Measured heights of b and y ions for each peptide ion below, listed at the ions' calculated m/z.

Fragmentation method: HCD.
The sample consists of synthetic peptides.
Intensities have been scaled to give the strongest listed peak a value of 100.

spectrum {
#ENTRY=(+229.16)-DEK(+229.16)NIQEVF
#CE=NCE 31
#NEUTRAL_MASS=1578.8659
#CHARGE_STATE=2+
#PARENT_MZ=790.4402
mz, relative abundance %, ion
166.086, 2, y1
345.197, 5, b1
473.274, 8, b4++
474.240, 3, b2
529.816, 12, b5++
593.845, 33, b6++
658.367, 100, b7++
707.901, 49, b8++
831.498, 1, b3
945.541, 4, b4
1058.625, 4, b5
1106.641, 2, y7
1186.683, 3, b6
1235.683, 3, y8
1315.726, 2, b7
}

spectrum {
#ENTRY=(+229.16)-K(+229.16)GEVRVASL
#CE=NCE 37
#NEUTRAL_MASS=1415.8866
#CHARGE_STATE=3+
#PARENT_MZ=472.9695
mz, relative abundance %, ion
132.102, 38, y1
219.134, 52, y2
290.171, 4, y3
294.218, 17, b1++
322.728, 4, b2++
387.250, 100, b3++
436.784, 44, b4++
514.834, 6, b5++
545.341, 6, y5
599.887, 4, b7++
643.403, 4, b8++
644.409, 48, y6
830.473, 21, y8
}

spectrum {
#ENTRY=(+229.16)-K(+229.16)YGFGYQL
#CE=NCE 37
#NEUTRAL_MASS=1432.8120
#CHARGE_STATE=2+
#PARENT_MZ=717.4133
mz, relative abundance %, ion
132.102, 7, y1
260.160, 13, y2
423.224, 1, y3
477.794, 34, b4++
506.305, 100, b5++
587.428, 19, b1
587.837, 60, b6++
651.866, 49, b7++
750.491, 5, b2
807.513, 6, b3
847.398, 1, y7
954.581, 6, b4
1011.603, 14, b5
1174.666, 8, b6
}

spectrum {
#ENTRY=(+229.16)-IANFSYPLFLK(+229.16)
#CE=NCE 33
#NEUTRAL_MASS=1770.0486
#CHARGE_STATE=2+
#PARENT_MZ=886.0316
mz, relative abundance %, ion
343.254, 88, b1
376.276, 87, y1
414.291, 48, b2
423.786, 2, y5++
489.360, 42, y2
528.334, 45, b3
636.428, 36, y3
675.403, 33, b4
749.512, 5, y4
762.435, 42, b5
846.565, 100, y5
925.498, 45, b6
1009.628, 16, y6
1022.551, 2, b7
1096.660, 16, y7
1135.635, 9, b8
1243.729, 7, y8
1282.703, 7, b9
1357.772, 8, y9
1395.787, 4, b10
1428.809, 11, y10
}

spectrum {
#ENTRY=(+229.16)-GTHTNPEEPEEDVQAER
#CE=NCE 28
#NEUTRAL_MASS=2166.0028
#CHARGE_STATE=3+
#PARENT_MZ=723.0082
mz, relative abundance %, ion
175.119, 4, y1
263.153, 4, b3++
304.162, 1, y2
313.677, 7, b4++
370.698, 61, b5++
375.199, 6, y3
388.239, 1, b2
419.224, 12, b6++
483.746, 59, b7++
503.257, 7, y4
525.298, 14, b3
536.749, 51, y9++
548.267, 100, b8++
596.793, 4, b9++
601.270, 1, y10++
602.326, 10, y5
626.346, 12, b4
661.315, 4, b10++
714.318, 46, y12++
725.836, 3, b11++
740.389, 57, b5
771.339, 1, y13++
783.349, 4, b12++
846.395, 9, y7
966.484, 4, b7
975.438, 6, y8
1072.491, 83, y9
1095.527, 16, b8
1201.533, 19, y10
1330.576, 3, y11
1427.629, 12, y12
}

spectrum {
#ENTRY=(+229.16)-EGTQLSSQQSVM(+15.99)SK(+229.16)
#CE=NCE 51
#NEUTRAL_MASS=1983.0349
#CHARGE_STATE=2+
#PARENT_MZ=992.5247
mz, relative abundance %, ion
359.213, 76, b1
376.276, 59, y1
416.234, 57, b2
463.308, 29, y2
517.282, 72, b3
645.341, 100, b4
758.425, 30, b5
845.457, 18, b6
932.489, 6, b7
1060.547, 7, b8
1188.606, 2, b9
}

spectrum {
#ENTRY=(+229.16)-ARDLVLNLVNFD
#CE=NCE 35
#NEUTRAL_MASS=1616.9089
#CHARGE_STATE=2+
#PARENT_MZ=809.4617
mz, relative abundance %, ion
281.113, 13, y2
301.207, 2, b1
395.156, 3, y3
449.290, 7, b6++
506.311, 100, b7++
562.853, 79, b8++
572.335, 7, b3
612.387, 40, b9++
669.409, 46, b10++
742.943, 5, b11++
784.488, 7, b5
897.572, 8, b6
1011.615, 24, b7
1124.699, 15, b8
1223.767, 9, b9
1337.810, 6, b10
}

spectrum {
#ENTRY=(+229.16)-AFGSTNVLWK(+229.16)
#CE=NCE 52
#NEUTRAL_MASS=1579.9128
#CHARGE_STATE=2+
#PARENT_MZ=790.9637
mz, relative abundance %, ion
301.207, 100, b1
376.276, 32, y1
448.276, 37, b2
505.297, 33, b3
562.355, 14, y2
592.329, 30, b4
693.377, 15, b5
807.420, 33, b6
906.488, 2, b7
}

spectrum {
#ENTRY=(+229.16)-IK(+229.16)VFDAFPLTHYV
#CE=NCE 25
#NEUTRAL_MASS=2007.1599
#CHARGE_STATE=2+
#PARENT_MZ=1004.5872
mz, relative abundance %, ion
418.208, 36, y3
519.256, 13, y4
640.394, 7, b7++
729.393, 36, y6
745.463, 11, b9++
795.987, 26, b10++
864.516, 85, b11++
946.048, 100, b12++
947.499, 18, y8
1061.676, 29, b5
1132.713, 6, b6
1279.781, 39, b7
1489.918, 14, b9
1590.966, 10, b10
}

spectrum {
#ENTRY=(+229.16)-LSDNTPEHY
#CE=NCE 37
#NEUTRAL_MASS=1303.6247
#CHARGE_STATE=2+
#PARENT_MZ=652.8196
mz, relative abundance %, ion
182.081, 2, y1
319.140, 92, y2
343.254, 25, b1
430.286, 13, b2
448.183, 5, y3
545.235, 20, y4
545.313, 83, b3
562.283, 14, b8++
646.283, 3, y5
659.356, 81, b4
760.404, 100, b5
857.457, 7, b6
962.385, 2, y8
986.499, 86, b7
}

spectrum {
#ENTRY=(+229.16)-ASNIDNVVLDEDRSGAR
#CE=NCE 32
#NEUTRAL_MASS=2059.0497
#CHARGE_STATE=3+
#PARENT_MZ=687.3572
mz, relative abundance %, ion
175.119, 52, y1
246.156, 5, y2
273.659, 63, y5++
301.207, 24, b1
303.178, 9, y3
331.172, 27, y6++
388.239, 16, b2
390.210, 35, y4
395.694, 58, y7++
453.207, 7, y8++
502.282, 82, b3
509.749, 4, y9++
546.311, 18, y5
559.283, 6, y10++
608.818, 3, y11++
615.366, 33, b4
661.338, 4, y6
665.839, 35, y12++
723.353, 5, y13++
730.393, 99, b5
779.895, 3, y14++
790.380, 9, y7
835.931, 2, b13++
836.916, 4, y15++
844.436, 100, b6
880.432, 7, y16++
905.407, 4, y8
907.958, 3, b15++
943.505, 41, b7
1042.573, 10, b8
1117.560, 4, y10
1155.657, 3, b9
1270.684, 9, b10
1399.727, 1, b11
1514.754, 4, b12
}

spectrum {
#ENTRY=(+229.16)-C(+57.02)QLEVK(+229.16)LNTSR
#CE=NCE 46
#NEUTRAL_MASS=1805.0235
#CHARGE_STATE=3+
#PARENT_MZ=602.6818
mz, relative abundance %, ion
175.119, 100, y1
262.151, 20, y2
363.199, 19, y3
390.201, 71, b1
477.242, 20, y4
518.259, 96, b2
523.830, 12, y7++
588.351, 6, y8++
590.326, 22, y5
608.860, 37, b6++
631.344, 51, b3
644.893, 4, y9++
665.402, 7, b7++
708.922, 6, y10++
722.423, 11, b8++
760.386, 92, b4
859.455, 36, b5
947.584, 9, y6
1046.652, 10, y7
1175.695, 16, y8
}

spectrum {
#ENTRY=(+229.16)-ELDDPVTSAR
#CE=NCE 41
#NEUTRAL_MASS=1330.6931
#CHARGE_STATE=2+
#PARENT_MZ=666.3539
mz, relative abundance %, ion
175.119, 16, y1
246.156, 2, y2
333.188, 2, y3
359.213, 15, b1
434.236, 2, y4
472.297, 5, b2
587.324, 19, b3
630.357, 100, y6
702.351, 58, b4
745.384, 8, y7
799.404, 5, b5
860.411, 2, y8
898.472, 4, b6
973.495, 3, y9
}

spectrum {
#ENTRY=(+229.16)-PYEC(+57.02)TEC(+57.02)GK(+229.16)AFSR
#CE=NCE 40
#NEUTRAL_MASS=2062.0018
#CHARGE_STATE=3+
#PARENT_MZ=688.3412
mz, relative abundance %, ion
175.119, 100, y1
262.151, 12, y2
327.223, 3, b1
409.219, 15, y3
419.261, 2, y5++
447.772, 6, y6++
480.257, 19, y4
490.286, 37, b2
527.787, 23, y7++
619.329, 57, b3
722.847, 18, y10++
779.360, 26, b4
787.369, 15, y11++
792.384, 22, b9++
827.902, 12, b10++
868.900, 14, y12++
880.407, 21, b5
894.536, 13, y6
901.436, 8, b11++
944.952, 36, b12++
1009.450, 24, b6
1054.567, 20, y7
1169.480, 6, b7
1183.609, 15, y8
1226.502, 4, b8
1284.657, 17, y9
1444.687, 16, y10
1573.730, 9, y11
1736.793, 10, y12
}